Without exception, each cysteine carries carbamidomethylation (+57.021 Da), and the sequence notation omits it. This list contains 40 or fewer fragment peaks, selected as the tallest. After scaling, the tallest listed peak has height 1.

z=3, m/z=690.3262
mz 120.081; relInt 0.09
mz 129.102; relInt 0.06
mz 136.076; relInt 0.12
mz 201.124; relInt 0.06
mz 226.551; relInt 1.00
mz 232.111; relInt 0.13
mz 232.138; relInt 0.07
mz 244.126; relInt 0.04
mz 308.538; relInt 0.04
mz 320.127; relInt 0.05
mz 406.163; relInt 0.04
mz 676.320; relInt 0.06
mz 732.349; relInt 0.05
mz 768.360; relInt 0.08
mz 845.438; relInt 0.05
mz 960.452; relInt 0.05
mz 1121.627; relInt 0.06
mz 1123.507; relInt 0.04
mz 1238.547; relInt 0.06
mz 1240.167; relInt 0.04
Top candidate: ATM(+15.99)LTPSLDYDIFTHDGR - confident, 99%
Calculated mass: 2067.9572 Da
Error: -0.2 ppm
Cleavages seen: 9 of 17
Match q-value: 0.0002
Source protein: beta-glucosidase (FOMPIDRAFT_80649, S8DU32)
Location: 399-416
Identified fragments:
mz 120.081; relInt 0.09; id Imm-F
mz 129.102; relInt 0.06; id n/a
mz 136.076; relInt 0.12; id Imm-Y
mz 201.124; relInt 0.06; id n/a
mz 226.551; relInt 1.00; id n/a
mz 232.111; relInt 0.13; id n/a
mz 232.138; relInt 0.07; id y2
mz 244.126; relInt 0.04; id n/a
mz 308.538; relInt 0.04; id n/a
mz 320.127; relInt 0.05; id b3
mz 406.163; relInt 0.04; id n/a
mz 676.320; relInt 0.06; id y11^2
mz 732.349; relInt 0.05; id y6
mz 768.360; relInt 0.08; id y13^2
mz 845.438; relInt 0.05; id y7
mz 960.452; relInt 0.05; id y8
mz 1121.627; relInt 0.06; id n/a
mz 1123.507; relInt 0.04; id y9
mz 1238.547; relInt 0.06; id y10
mz 1240.167; relInt 0.04; id n/a

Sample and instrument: Organism of origin: Fomitopsis pinicola. Digestion protease: trypsin. The instrument used was Orbitrap Exploris 480.